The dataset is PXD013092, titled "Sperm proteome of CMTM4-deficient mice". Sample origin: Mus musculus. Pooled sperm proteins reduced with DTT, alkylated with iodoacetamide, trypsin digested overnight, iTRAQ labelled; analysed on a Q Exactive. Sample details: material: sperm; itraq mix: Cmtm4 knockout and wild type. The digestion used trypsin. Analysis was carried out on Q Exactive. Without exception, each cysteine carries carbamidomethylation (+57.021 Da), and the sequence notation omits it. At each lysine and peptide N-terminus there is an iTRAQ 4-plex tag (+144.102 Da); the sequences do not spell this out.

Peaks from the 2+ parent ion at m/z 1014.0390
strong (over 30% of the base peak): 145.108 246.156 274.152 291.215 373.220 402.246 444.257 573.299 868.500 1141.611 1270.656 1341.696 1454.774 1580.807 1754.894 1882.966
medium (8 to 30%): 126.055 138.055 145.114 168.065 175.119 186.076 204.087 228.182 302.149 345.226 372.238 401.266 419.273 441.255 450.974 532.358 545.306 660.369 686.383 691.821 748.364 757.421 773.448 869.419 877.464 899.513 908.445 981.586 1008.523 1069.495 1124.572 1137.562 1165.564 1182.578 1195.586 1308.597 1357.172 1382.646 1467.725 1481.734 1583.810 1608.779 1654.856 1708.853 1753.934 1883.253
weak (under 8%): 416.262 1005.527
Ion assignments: -
Peptide call: no confident match